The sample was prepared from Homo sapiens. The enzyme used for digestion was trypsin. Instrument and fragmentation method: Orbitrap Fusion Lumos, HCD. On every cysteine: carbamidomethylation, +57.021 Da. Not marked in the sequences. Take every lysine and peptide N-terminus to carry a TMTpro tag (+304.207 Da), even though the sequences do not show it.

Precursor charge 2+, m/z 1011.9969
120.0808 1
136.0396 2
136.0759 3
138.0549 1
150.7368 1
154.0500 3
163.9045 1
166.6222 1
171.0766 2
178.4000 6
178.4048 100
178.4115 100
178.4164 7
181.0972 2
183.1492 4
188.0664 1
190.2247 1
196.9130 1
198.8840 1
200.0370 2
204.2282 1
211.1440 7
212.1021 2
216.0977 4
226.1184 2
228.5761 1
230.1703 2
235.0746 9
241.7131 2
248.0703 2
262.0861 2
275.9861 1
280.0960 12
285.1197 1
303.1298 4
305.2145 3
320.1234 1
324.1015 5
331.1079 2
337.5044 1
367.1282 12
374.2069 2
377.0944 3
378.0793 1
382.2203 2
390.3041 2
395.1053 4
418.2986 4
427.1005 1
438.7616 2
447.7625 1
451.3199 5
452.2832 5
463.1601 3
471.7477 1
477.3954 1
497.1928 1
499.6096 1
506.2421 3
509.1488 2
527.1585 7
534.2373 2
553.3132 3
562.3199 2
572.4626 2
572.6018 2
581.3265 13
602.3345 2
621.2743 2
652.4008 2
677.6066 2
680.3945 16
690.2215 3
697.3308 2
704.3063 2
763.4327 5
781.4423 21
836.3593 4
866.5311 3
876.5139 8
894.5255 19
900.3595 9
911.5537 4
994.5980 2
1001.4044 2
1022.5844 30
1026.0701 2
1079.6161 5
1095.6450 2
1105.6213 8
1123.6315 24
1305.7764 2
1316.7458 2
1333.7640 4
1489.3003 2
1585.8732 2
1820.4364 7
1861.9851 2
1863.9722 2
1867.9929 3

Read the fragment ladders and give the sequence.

The precursor ion (m/z 1011.9969, charge 2+) has a neutral mass of 2021.979 Da.

y series, C-terminal residue first, counted from water plus a proton (19.018):
y2 280.0960: +261.0782 = possibly C(+57.02) + T, or M(+15.99) + N (order not shown)
y3 367.1282: +87.0322 = S
y4 527.1585: +160.0303 = C(+57.02)
y5 690.2215: +163.0630 = Y
y7 900.3595: +210.1380 = possibly L/I + P (order not shown)
y8 1001.4044: +101.0449 = T
From the end of the y ladder to the whole peptide (MH+): 1021.58 = a gap (residues unknown)

b-ion ladder, read starting at the N-terminus, from a single proton (1.007):
b1 452.2832: +451.2759 = F with the terminal +304.21
b2 581.3265: +129.0433 = E
b3 680.3945: +99.0680 = V
b4 781.4423: +101.0478 = T
b5 894.5255: +113.0832 = L/I
b6 1022.5844: +128.0589 = Q
b7 1123.6315: +101.0471 = T
b9 1333.7640: +210.1325 = possibly L/I + P (order not shown)

These steps get as far as FEVTLQT[gap 210.1325]YCS[gap 261.0782], leaving the gaps open. I and L are not distinguished.

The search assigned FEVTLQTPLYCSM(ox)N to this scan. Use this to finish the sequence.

210.1325 Da is PL, whose residues add up to 210.137.
261.0782 Da is M(ox)N, whose residues add up to 261.078.
The whole peptide comes to 2021.976 Da, against 2021.979 measured.

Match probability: 99%
Peak assignments: 1022.5844 (b6) | 1123.6315 (b7) | 781.4423 (b4) | 894.5255 (b5) | 680.3945 (b3) | 581.3265 (b2) | 280.0960 (y2) | 367.1282 (y3) | 900.3595 (y7) | 1105.6213 (b7-H2O) | 876.5139 (b5-H2O) | 527.1585 (y4) | 763.4327 (b4-H2O) | 452.2832 (b1) | 1333.7640 (b9) | 395.1053 (int. CSM(ox)) | 303.1298 (y3-CH4SO) | 836.3593 (y7-CH4SO) | 216.0977 (y2-CH4SO) | 690.2215 (y5) | 463.1601 (y4-CH4SO) | 377.0944 (int. CSM(ox)-H2O) | 136.0759 (imm(Y)) | 305.2145 (cleaved tag) | 866.5311 (a5) | 374.2069 (int. PLY) | 1305.7764 (a9) | 534.2373 (int. PLYC) | 509.1488 (y4-H2O) | 262.0861 (y2-H2O) | 1001.4044 (y8) | 652.4008 (a3) | 1316.7458 (b9-NH3) | 621.2743 (int. PLYCS) | 120.0808 (imm(F))